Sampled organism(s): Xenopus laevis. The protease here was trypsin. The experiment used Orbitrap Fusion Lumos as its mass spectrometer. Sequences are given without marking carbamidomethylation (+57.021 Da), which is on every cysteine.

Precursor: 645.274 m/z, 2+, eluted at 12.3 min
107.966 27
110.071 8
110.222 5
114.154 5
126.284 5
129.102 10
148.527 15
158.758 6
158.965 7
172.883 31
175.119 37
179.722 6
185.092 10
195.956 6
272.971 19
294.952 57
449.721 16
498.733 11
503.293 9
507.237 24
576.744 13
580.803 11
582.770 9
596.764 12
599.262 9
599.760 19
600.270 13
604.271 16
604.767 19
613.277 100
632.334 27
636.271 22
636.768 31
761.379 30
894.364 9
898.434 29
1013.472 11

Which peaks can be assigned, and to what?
{"175.119": "y1 +R", "503.293": "y4 +NTL", "632.334": "y5 +E", "761.379": "y6 +E", "898.434": "y7 +H", "449.721": "y7^2", "1013.472": "y8 +D", "507.237": "y8^2", "613.277": "precursor-CH4SO^2", "636.271": "precursor-H2O^2", "636.768": "precursor-NH3^2", "110.071": "immonium H"}

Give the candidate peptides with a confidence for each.
M(+15.99)EDHEENTLR (99%)

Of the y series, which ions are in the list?
y1, y4, y5, y6, y7 and y8.

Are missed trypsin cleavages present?
There are none.

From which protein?
ATPase family, AAA domain containing 2B L homeolog isoform X1 (atad2b.L, A0A1L8GBQ6), residues 919 to 928 (shared; other genes: 2).